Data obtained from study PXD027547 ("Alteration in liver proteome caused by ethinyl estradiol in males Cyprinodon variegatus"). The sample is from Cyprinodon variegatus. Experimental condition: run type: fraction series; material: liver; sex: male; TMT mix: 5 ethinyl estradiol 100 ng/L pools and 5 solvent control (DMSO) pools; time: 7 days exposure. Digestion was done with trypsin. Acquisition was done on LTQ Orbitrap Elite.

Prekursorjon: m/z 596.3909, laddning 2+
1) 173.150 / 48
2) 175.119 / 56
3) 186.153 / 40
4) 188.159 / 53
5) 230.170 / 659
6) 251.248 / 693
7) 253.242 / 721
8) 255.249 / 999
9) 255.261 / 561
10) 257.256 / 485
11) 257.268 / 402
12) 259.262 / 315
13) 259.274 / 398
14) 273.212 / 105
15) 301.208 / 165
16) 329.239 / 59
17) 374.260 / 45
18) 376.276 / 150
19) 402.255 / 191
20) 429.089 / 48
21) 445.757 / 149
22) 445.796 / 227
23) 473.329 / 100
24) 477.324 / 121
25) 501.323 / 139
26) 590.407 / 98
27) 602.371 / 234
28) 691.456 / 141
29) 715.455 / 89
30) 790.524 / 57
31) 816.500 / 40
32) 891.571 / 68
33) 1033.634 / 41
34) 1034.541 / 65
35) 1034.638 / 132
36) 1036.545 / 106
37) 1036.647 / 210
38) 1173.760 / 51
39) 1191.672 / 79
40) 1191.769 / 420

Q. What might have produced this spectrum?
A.
1. (tmt)-ATVTLTK(tmt): 99%

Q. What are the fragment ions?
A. intact tag (230.170), parent (1191.769), b4 (602.371), b2 (402.255), b1 (301.208), y1 (376.276), y4 (691.456), b3 (501.323), y2 (477.324), a1 (273.212), a3 (473.329), y3 (590.407), b5 (715.455), y6 (891.571), y5 (790.524), a2 (374.260), b6 (816.500)

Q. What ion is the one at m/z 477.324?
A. m/z 477.324 is y2: the last 2 residues (TK), charge 1+.

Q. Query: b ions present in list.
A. b1, b2, b3, b4, b5 and b6.

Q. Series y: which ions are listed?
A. y1, y2, y3, y4, y5 and y6.